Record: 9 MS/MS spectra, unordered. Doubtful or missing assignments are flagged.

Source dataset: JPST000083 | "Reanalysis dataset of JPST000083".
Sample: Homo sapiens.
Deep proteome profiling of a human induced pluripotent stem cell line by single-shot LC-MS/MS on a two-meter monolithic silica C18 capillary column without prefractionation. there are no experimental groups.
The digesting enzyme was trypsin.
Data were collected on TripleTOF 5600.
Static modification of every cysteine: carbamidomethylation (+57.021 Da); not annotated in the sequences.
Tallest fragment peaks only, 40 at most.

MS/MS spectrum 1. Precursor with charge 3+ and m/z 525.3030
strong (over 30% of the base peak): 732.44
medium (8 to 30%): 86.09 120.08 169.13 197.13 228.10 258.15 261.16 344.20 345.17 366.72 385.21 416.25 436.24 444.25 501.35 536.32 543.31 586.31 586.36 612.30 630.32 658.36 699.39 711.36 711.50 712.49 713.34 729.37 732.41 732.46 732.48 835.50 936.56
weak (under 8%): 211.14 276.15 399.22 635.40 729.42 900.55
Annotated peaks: 276.15 y2 +EK, 732.44 y6, 366.72 y6^2+, 345.17 b4, 444.25 b5 +V, 543.31 b6 +V, 729.37 b8 +DA, 258.15 y2-H2O, 228.10 b3-H2O, 711.36 b8-H2O, 416.25 a5, 169.13 internal-PV-CO, 197.13 internal-PV, 261.16 internal-FL, 385.21 internal-VVDA, 86.09 Imm-L/I, 120.08 Imm-F
Leading candidate: SSAVVVDAIPVFLEK (prob. 0.90)
PTMs: none
Theoretical neutral mass: 1572.8763 Da
Matched intensity: 49%
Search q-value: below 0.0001
From protein: E3 ubiquitin-protein ligase TRIP12 (TRIP12, Q14669)
Order not shown by the fragments: S1-V4, D7-A8, P10-L13, E14-K15

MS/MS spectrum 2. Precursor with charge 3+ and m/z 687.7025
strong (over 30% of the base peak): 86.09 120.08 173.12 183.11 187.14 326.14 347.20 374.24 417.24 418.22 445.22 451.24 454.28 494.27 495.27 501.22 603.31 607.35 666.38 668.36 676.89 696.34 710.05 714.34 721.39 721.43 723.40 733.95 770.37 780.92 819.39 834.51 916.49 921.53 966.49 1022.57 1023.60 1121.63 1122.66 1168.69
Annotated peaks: 347.20 y3 +ATR, 494.27 y4 +F, 607.35 y5 +L, 721.39 y6 +N, 921.53 y8 +SL, 1022.57 y9 +T, 1121.63 y10 +V, 445.22 b4, 666.38 y13-NH3^2+, 723.40 y14-NH3^2+, 326.14 internal-GPNG
Leading candidate: [Gln->pyro-Glu]-QYGLGPNGGIVTSLNLFATR (prob. 0.90)
PTMs: cyclisation to pyroglutamate on the N-terminus
Theoretical neutral mass: 2060.0691 Da
Matched intensity: 25%
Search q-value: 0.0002
From protein: GPN-loop GTPase 1 (GPN1, Q9HCN4)
Order not shown by the fragments: Q1-L4, G5-I10, S13-L14, A18-R20

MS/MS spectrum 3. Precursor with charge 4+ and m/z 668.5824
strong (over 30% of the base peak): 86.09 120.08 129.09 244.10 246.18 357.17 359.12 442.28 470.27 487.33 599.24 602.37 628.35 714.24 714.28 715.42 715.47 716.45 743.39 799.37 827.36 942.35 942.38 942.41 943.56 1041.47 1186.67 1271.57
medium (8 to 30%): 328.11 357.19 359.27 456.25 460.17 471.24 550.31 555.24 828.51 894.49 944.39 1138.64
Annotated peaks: 359.27 y3 +LVK, 487.33 y4 +Q, 602.37 y5 +D, 943.56 y8 +DLL, 599.24 b5, 827.36 b7 +DL, 942.38 b8 +D, 328.11 a3, 359.12 internal-NED, 456.25 internal-DQLV, 460.17 internal-TNED
Leading candidate: [Gln->pyro-Glu]-QEDKDDLDVTELTNEDLLDQLVK (prob. 0.90)
PTMs: cyclisation to pyroglutamate on the N-terminus
Theoretical neutral mass: 2670.2760 Da
Matched intensity: 31%
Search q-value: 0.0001
From protein: Lamina-associated polypeptide 2, isoform alpha (TMPO, P42166)
Order not shown by the fragments: Q1-D5, D6-L7, V9-E15, D16-L18, L21-K23

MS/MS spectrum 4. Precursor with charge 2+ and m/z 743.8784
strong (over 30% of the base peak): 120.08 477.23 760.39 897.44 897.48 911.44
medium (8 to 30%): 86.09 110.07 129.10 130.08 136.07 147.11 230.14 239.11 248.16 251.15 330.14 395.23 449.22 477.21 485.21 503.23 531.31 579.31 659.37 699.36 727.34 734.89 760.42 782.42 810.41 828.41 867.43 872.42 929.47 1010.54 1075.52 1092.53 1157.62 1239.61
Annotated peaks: 248.16 y2 +TK, 395.23 y3 +F, 760.39 y6 +TTY, 897.44 y7 +H, 449.22 y7^2+, 1010.54 y8 +L, 579.31 y9^2+ +F, 330.14 b3 +[Gln->pyro-Glu]-QAF, 477.21 b4 +F, 828.41 b7 +LHT, 929.47 b8 +T, 1092.53 b9 +Y, 810.41 b7-H2O, 911.44 b8-H2O, 239.11 internal-HT, 86.09 Imm-L/I, 110.07 Imm-H
Leading candidate: [Gln->pyro-Glu]-QAFFLHTTYFTK (prob. 0.99)
PTMs: cyclisation to pyroglutamate on the N-terminus
Theoretical neutral mass: 1485.7293 Da
Matched intensity: 47%
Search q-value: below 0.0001
From protein: Metastasis-associated protein MTA3 (MTA3, Q9BTC8)
Order not shown by the fragments: Q1-F3, T11-K12

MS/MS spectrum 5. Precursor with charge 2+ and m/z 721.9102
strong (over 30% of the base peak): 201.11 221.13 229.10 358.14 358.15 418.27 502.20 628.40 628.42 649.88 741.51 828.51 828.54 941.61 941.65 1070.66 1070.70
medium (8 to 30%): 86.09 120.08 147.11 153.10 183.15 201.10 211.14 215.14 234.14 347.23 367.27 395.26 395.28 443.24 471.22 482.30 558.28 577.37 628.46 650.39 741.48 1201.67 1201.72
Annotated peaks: 147.11 y1 +K, 234.14 y2 +S, 347.23 y3 +L, 418.27 y4 +A, 628.40 y6 +PI, 741.48 y7 +L, 828.51 y8 +S, 941.61 y9 +I, 1070.66 y10 +E, 1201.67 y11 +M, 649.88 y12^2+ +P, 502.20 b5, 471.22 internal-PMEI, 482.30 internal-PIALS, 86.09 Imm-L/I
Leading candidate: GSPMEISLPIALSK (prob. 0.99)
PTMs: none
Theoretical neutral mass: 1441.7851 Da
Matched intensity: 40%
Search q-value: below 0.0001
From protein: Leukotriene A-4 hydrolase (LTA4H, P09960)
Order not shown by the fragments: G1-S2, P9-I10

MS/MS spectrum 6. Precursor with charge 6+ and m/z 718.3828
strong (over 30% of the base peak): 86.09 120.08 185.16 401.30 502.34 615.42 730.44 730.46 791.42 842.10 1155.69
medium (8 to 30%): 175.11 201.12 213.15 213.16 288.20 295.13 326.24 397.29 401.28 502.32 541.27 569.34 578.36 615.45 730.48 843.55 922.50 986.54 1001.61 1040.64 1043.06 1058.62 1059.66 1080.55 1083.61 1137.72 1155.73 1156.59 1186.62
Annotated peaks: 288.20 y2 +IR, 401.30 y3 +L, 502.34 y4 +T, 615.42 y5 +L, 730.44 y6 +D, 843.55 y7 +L, 1001.61 y9 +GT, 1058.62 y10 +G, 1155.69 y11 +P, 213.16 b2 +VL, 326.24 b3 +L, 397.29 b4 +A, 922.50 b15^2+, 1043.06 b17^2+ +QL, 1186.62 b20^2+ +ATD, 1040.64 y10-H2O, 569.34 y11-H2O^2+, 791.42 y15-NH3^2+, 185.16 a2, 541.27 internal-PGGTLD
Leading candidate: VLLALFCHEPCRPLHQLATDSTFSLDQPGGTLDLTLIR (prob. 0.90)
PTMs: only the fixed ones
Theoretical neutral mass: 4304.2086 Da
Matched intensity: 54%
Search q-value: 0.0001
From protein: Transcription intermediary factor 1-beta (TRIM28, Q13263)
Order not shown by the fragments: V1-L2, L5-H15, Q16-L17, A18-D20, S21-Q27, G30-T31, I37-R38

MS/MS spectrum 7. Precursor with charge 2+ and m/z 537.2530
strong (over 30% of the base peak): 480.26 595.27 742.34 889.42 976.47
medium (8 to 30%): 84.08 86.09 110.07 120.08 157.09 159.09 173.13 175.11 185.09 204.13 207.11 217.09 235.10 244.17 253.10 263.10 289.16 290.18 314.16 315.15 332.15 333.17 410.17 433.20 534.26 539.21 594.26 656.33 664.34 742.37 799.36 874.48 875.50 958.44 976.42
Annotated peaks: 204.13 y2 +GK, 333.17 y3 +E, 595.27 y5 +DF, 742.34 y6 +F, 889.42 y7 +F, 976.42 y8 +S, 594.26 b5, 958.44 y8-H2O, 314.16 b3-H2O, 410.17 internal-FFD, 84.08 Imm-K-NH3
Leading candidate: PSFFDFEGK (prob. 0.80)

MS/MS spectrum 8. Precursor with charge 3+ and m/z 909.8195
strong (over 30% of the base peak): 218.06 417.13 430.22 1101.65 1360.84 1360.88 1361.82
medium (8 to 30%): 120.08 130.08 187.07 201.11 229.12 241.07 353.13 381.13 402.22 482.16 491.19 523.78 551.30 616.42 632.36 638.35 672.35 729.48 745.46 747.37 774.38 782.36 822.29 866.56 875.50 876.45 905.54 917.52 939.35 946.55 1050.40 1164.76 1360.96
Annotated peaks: 729.48 y7, 866.56 y8 +H, 1360.84 y14, 218.06 b2 +CG, 381.13 b3 +Y, 482.16 b4 +T, 939.35 b9, 1050.40 b10-H2O, 353.13 a3
Leading candidate: CGYTGEDGVEISVPVAGAVHLATAILK (prob. 0.90)
PTMs: only the fixed ones
Theoretical neutral mass: 2726.3949 Da
Matched intensity: 21%
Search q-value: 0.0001
From protein: Aminomethyltransferase, mitochondrial (AMT, P48728)
Order not shown by the fragments: C1-G2, G5-V9, E10-V13, P14-V19, L21-K27

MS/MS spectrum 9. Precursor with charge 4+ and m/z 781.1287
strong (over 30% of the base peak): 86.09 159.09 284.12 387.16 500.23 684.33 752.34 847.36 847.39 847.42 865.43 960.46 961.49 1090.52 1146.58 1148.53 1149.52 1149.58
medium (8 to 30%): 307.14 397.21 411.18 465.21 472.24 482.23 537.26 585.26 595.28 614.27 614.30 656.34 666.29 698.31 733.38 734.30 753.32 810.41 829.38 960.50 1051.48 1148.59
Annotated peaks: 307.14 y2 +CK, 465.21 y4 +SA, 1051.48 y10, 1148.53 y11 +P, 411.18 b3 +ICH, 847.39 b7, 960.46 b8 +I, 734.30 y7-H2O, 284.12 b5-H2O^2+, 666.29 b6-H2O, 829.38 b7-H2O, 397.21 internal-IPGE, 86.09 Imm-L/I, 159.09 Imm-W
Leading candidate: ICHSSVYIWPSSDINTIPGELTDASACK (prob. 0.90)
PTMs: only the fixed ones
Theoretical neutral mass: 3120.4532 Da
Matched intensity: 37%
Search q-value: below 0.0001
From protein: Ufm1-specific protease 2 (UFSP2, Q9NUQ7)
Order not shown by the fragments: I1-H3, S4-Y7, W9-I17, G19-A24, S25-A26, C27-K28